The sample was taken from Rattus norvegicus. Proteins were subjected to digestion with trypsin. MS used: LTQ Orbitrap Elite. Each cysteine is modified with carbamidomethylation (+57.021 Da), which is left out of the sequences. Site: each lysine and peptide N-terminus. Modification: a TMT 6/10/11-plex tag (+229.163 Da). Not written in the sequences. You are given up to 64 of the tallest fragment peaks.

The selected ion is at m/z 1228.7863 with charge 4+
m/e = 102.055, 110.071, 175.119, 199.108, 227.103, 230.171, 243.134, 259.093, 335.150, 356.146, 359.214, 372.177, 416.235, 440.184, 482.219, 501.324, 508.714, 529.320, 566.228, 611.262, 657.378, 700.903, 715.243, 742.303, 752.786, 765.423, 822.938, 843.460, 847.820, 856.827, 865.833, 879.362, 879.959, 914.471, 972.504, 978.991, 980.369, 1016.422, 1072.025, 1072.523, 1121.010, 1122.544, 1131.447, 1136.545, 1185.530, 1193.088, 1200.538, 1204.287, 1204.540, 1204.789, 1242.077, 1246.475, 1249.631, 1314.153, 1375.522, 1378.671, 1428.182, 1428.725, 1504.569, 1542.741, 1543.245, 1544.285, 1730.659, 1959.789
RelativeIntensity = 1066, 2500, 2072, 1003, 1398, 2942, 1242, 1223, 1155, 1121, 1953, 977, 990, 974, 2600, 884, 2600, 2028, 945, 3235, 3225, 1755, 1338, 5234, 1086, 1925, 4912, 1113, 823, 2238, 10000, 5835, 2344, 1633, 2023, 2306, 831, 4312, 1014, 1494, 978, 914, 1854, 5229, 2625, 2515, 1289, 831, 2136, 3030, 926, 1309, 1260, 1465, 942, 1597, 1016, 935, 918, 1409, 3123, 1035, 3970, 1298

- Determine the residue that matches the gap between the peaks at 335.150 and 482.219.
  Gap 147.069: phenylalanine (F), residue mass 147.068.

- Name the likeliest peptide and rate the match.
  EGIQWEAKEDNS[+79.9663]EGEEILEEVGGDPEEEDDHHMEFCR, probability 0.99

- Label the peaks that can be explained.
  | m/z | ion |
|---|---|
| 102.055 | immonium E |
| 110.071 | immonium H |
| 175.119 | y1 |
| 199.108 | internal-PE-CO |
| 227.103 | internal-PE |
| 230.171 | tag ion |
| 243.134 | internal-EI |
| 259.093 | internal-EE |
| 335.150 | y2 |
| 356.146 | internal-PEE |
| 359.214 | b1 |
| 372.177 | internal-EEI |
| 416.235 | b2 |
| 440.184 | y6 2+ |
| 482.219 | y3 |
| 501.324 | a3 |
| 508.714 | y7 2+ |
| 529.320 | b3 |
| 566.228 | y8 2+ |
| 611.262 | y4 |
| 657.378 | b4 |
| 700.903 | b8 2+ |
| 715.243 | internal-PEEEDD |
| 742.303 | y5 |
| 752.786 | y11 2+ |
| 765.423 | b9 2+ |
| 822.938 | b10 2+ |
| 843.460 | b5 |
| 856.827 | y13-H2O 2+ |
| 865.833 | y13 2+ |
| 879.362 | y6 |
| 879.959 | b11 2+ |
| 914.471 | b12-H3PO4 2+ |
| 972.504 | b6 |
| 978.991 | b13-H3PO4 2+ |
| 980.369 | y16 2+ |
| 1016.422 | y7 |
| 1072.025 | b15-H3PO4 2+ |
| 1072.523 | b15-H3PO4 2+ isotope |
| 1121.010 | b15 2+ |
| 1131.447 | y8 |
| 1136.545 | b16-H3PO4 2+ |
| 1185.530 | b16 2+ |
| 1193.088 | b17-H3PO4 2+ |
| 1204.287 | parent-H3PO4 4+ |
| 1204.540 | parent-H3PO4 4+ isotope |
| 1204.789 | parent-H3PO4 4+ 2nd isotope |
| 1242.077 | b17 2+ |
| 1246.475 | y9 |
| 1249.631 | b18-H3PO4 2+ |
| 1314.153 | b19-H3PO4 2+ |
| 1375.522 | y10 |
| 1378.671 | b20-H3PO4 2+ |
| 1504.569 | y11 |
| 1542.741 | b24-H3PO4 2+ |
| 1543.245 | b24-H3PO4 2+ isotope |
| 1730.659 | y13 |